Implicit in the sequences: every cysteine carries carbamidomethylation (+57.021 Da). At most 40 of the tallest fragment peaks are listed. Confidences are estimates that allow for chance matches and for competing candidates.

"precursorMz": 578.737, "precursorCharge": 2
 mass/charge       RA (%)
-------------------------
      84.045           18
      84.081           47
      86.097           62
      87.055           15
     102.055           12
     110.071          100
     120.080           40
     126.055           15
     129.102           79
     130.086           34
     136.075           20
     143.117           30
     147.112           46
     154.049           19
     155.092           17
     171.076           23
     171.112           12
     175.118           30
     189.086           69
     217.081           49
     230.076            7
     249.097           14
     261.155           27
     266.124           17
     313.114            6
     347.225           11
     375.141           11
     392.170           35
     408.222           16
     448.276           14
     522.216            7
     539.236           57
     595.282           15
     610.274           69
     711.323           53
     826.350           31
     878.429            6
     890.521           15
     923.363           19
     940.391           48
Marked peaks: 189.086 a2; 610.274 y5; 539.236 y4; 711.323 y6; 217.081 b2; 940.391 y8; 120.080 imm F; 392.170 y3; 826.350 y7; 175.118 y1; 923.363 y8-NH3; 84.045 imm E-H2O; 87.055 imm N; 102.055 imm E; 375.141 y3-NH3; 230.076 int(ND); 522.216 y4-NH3; 313.114 b3-H2O
Putative IDs:
1. SENDTAFGCR 99%
Share of listed intensity explained: 47% | Bonds covered: 7 of 9 | Precursor neutral mass: 1155.459 Da | Residues whose order the peaks leave open: S1-E2, G8-C9

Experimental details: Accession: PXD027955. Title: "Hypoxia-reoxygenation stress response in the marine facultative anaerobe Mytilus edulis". Sample: Mytilus edulis. Sample conditions: material: digestive gland mitochondria; extract: phosphoprotein enrichment; treatment: normoxic control. The digestion used trypsin. Instrument | Q Exactive.